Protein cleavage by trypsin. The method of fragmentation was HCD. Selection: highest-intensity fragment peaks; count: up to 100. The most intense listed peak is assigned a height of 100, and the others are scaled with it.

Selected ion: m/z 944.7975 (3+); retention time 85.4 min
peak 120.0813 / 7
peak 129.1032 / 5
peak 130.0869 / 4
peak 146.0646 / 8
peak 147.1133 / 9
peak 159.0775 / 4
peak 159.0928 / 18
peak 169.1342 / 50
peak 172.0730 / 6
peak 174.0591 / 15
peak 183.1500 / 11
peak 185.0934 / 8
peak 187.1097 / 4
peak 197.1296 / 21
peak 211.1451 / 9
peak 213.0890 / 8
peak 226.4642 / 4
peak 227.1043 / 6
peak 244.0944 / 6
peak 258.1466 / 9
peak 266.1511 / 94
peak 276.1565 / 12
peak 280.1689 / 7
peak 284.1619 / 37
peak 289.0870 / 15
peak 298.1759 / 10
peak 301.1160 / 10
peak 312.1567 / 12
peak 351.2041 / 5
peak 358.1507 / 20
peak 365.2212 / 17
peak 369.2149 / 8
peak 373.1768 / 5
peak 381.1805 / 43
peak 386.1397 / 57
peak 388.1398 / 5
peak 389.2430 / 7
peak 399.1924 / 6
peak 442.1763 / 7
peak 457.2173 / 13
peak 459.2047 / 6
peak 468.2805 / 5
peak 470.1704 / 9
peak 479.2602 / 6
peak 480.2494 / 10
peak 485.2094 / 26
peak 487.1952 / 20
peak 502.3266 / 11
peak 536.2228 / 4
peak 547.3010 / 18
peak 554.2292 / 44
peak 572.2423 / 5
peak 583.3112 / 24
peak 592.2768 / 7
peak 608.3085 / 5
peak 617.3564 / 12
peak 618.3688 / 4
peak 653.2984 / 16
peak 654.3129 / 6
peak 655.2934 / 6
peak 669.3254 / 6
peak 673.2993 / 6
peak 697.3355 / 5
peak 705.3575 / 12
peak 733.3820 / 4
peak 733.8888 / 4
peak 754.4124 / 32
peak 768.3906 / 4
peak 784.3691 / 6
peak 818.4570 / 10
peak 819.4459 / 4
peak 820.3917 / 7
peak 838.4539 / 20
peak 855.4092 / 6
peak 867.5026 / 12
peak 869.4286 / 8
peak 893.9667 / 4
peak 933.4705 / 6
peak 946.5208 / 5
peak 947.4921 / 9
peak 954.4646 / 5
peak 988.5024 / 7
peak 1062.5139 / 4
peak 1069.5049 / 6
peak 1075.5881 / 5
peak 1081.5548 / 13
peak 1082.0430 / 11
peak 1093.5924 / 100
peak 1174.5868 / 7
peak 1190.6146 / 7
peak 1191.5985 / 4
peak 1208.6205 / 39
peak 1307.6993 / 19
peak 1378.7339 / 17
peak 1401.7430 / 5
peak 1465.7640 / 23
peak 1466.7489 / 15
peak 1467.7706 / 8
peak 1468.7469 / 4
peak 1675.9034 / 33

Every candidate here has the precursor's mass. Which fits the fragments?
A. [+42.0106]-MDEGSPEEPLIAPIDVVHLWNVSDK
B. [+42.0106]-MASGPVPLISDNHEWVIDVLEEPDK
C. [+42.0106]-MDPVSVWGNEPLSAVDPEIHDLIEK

Answer: C
Ion matches (b and y): 3 for A, 2 for B and 24 for C.

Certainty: near certain
Ions assigned: y1 (147.1133), y2 (276.1565), y3 (389.2430), y4 (502.3266), y5 (617.3564), y6 (754.4124), y7 (867.5026), y9 (1093.5924), y9²⁺ (547.3010), y10 (1208.6205), y11 (1307.6993), y12 (1378.7339), y13 (1465.7640), y13²⁺ (733.3820), y15 (1675.9034), y15²⁺ (838.4539), y18²⁺ (988.5024), y19²⁺ (1081.5548), y21²⁺ (1174.5868), b1 (174.0591), b2 (289.0870), b3 (386.1397), b4 (485.2094), b5 (572.2423), y1-H2O (129.1032), y1-NH3 (130.0869), y2-H2O (258.1466), y9-H2O (1075.5881), y10-H2O (1190.6146), y10-NH3 (1191.5985), y16-H2O²⁺ (893.9667), b5-H2O (554.2292), b6-H2O (653.2984), a1 (146.0646), a3 (358.1507), a4 (457.2173), internal-SA (159.0775), internal-PV-CO (169.1342), internal-GN (172.0730), internal-PL-CO (183.1500), internal-DP-CO (185.0934), internal-VS (187.1097), internal-PV (197.1296), internal-PL (211.1451), internal-DP (213.0890), internal-EP (227.1043), internal-NE (244.0944), internal-PVS-H2O (266.1511), internal-PLS-H2O (280.1689), internal-PVS (284.1619), internal-PLS (298.1759), internal-GNE (301.1160), internal-DPV (312.1567), internal-PLSA (369.2149), internal-SAVD (373.1768), internal-DPVS (399.1924), internal-WGNE (487.1952), internal-PLSAVD (583.3112), internal-PEIHD (592.2768), internal-PEIHDL (705.3575), immonium W (159.0928), y13²⁺ iso1 (733.8888)